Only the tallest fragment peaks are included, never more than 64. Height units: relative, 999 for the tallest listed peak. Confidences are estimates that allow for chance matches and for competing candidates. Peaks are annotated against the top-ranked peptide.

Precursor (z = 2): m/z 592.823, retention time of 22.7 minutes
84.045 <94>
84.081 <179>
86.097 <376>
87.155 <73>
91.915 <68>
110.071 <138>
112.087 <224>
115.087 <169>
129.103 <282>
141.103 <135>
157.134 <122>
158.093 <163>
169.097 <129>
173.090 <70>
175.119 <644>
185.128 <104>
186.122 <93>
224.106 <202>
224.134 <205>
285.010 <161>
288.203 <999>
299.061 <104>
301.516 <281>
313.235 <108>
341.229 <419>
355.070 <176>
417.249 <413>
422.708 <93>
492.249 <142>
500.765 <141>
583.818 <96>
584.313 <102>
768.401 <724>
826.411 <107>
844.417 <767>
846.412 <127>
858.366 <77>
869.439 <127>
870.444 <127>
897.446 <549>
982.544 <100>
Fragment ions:
y(1) +R	175.119
y(2) +L	288.203
y(3) +E	417.249
y(8)	844.417
y(8)++	422.708
y(9)++ +R	500.765
b(2) +LA	185.128
b(3) +R	341.229
b(8)	768.401
b(9) +E	897.446
y(1)-NH3	158.093
y(8)-H2O	826.411
y(9)-NH3++	492.249
a(2)	157.134
a(3)	313.235
prec-H2O++	583.818
prec-NH3++	584.313
int(PA-CO)	141.103
int(PA)	169.097
imm(E-H2O)	84.045
imm(L/I)	86.097
imm(R-NH3)	112.087
Rank 1: LARPAGSDELR 0.99
Molecular formula: C49H85N17O17
Share of listed intensity explained: 71%
Backbone bonds with an ion: 5 of 10
Order not shown by the fragments: L1-A2, P4-D8

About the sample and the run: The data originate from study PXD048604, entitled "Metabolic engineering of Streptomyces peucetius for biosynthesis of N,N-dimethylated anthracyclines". The specimen is from Streptomyces peucetius subsp. caesius. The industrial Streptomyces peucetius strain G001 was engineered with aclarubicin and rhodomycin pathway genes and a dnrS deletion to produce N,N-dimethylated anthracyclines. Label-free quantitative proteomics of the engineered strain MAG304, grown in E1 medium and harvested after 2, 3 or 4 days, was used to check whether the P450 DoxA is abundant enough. Digestion was done with trypsin. Fragmentation: HCD; instrument: Q Exactive HF.